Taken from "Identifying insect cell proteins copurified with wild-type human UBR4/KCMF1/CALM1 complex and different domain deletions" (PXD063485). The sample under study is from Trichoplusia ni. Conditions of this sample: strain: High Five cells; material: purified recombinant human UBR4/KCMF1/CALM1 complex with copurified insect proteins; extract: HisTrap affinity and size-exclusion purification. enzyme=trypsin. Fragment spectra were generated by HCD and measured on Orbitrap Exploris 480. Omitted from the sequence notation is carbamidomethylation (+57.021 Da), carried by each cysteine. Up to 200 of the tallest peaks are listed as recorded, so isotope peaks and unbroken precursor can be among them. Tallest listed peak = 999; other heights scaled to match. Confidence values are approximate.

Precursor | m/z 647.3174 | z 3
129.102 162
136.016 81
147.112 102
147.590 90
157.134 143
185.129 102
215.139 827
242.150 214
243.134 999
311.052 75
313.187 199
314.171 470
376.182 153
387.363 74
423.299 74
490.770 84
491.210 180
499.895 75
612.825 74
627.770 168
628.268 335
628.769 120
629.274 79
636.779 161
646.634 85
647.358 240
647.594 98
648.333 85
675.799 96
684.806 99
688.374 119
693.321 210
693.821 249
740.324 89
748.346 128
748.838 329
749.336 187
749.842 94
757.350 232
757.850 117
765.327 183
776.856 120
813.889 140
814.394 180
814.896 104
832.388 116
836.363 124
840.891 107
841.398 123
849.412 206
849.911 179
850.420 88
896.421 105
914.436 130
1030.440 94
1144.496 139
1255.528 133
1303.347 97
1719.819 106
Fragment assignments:
129.10,y1-H2O+
147.11,y1+
157.13,int(AL-CO)
185.13,int(AL)
215.14,a2+
242.15,int(LQ)
243.13,b2+
313.19,int(ALQ)
314.17,b3+
376.18,y3+
491.21,y4+
627.77,y11-H2O++
628.27,y5+
629.27,y5+ M+1
636.78,y11++
684.81,y12-NH3++
693.32,y12++
693.82,y12++ M+1
748.35,y13-H2O++
748.84,y13-NH3++
749.34,y13-NH3++ M+1
749.84,y13-NH3++ M+2
757.35,y13++
757.85,y13++ M+1
765.33,y6+
813.89,y14++
814.39,y14++ M+1
814.90,y14++ M+2
836.36,y7+
840.89,y15-NH3++
841.40,y15-NH3++ M+1
849.41,y15++
849.91,y15++ M+1
1030.44,y9+
1144.50,y10+
1255.53,y11-NH3+
Plausible peptides:
#1 LEALQIQNGHAHHDNDK: confident
Elemental formula: C81H126N28O28; Monoisotopic mass: 1938.9296 Da; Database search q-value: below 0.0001; Observed mass: 1938.930 Da; Residues whose order the peaks leave open: L1-E2, G9-H10, N15-D16